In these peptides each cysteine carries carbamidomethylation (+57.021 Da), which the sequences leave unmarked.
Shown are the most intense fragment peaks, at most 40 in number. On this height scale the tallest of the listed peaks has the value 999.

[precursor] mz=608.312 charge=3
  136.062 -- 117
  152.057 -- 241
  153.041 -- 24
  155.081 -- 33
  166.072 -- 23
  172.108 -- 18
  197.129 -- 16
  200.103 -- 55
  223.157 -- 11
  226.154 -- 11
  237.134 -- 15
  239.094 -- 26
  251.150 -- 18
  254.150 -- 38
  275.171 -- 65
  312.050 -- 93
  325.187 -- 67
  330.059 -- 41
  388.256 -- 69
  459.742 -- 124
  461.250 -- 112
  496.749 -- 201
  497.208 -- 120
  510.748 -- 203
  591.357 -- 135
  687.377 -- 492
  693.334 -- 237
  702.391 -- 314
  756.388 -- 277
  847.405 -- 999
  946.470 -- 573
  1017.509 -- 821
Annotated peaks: 275.171 [y_3]; 388.256 [y_4]; 687.377 [y_7]; 847.405 [y_8]; 461.250 [b_4-H2O]; 702.391 [b_6-H2O]
Assignment: EIVHIQAGQCGNQIGAK (confidence 45%) or EIVHLQAGQCGNQIGAK (confidence 45%)
Precursor neutral mass: 1821.914 Da

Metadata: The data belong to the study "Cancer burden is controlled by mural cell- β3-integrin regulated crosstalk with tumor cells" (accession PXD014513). This one is from Mus musculus. Recorded for this sample: extract: TiO2 phosphopeptide enrichment. The protease here was trypsin. MS/MS acquired on Q Exactive Plus.